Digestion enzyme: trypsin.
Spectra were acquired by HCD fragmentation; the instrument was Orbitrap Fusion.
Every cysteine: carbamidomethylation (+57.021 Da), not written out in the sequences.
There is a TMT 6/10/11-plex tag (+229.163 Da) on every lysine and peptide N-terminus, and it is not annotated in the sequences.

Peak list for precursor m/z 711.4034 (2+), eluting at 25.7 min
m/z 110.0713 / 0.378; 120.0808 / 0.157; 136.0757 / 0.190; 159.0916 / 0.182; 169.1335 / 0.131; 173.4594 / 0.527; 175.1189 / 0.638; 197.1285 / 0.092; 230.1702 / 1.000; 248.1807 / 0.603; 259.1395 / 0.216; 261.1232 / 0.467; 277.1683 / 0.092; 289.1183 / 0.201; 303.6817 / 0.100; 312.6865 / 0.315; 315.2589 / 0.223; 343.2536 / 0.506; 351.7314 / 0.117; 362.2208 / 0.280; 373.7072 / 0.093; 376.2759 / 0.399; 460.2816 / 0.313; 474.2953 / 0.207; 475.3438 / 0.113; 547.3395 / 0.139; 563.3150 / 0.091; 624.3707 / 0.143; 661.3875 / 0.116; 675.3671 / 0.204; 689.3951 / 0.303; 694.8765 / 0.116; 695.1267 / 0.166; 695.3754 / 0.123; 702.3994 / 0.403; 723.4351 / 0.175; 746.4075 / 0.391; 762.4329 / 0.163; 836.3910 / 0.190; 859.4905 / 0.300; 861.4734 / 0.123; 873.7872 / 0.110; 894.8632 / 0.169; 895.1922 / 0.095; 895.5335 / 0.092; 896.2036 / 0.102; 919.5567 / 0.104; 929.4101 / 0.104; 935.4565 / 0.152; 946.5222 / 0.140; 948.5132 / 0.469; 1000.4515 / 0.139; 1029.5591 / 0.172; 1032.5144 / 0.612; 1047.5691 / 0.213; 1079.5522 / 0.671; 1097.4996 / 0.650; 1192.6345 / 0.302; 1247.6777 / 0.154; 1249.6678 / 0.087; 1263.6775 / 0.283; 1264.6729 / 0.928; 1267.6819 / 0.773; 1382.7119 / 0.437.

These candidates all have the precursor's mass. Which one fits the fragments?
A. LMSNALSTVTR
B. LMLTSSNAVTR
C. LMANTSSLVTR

A fits best.

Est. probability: 0.99
Fragment ions: 230.1702 [tag ion], 1079.5522 [y10], 175.1189 [y1], 343.2536 [b1], 948.5132 [y9], 702.3994 [precursor-18^2+], 746.4075 [b5], 859.4905 [b6], 315.2589 [a1], 259.1395 [y2-17], 1047.5691 [b8], 474.2953 [b2], 675.3671 [b4], 1029.5591 [b8-18], 1247.6777 [b10], 946.5222 [b7], 861.4734 [y8], 563.3150 [y5]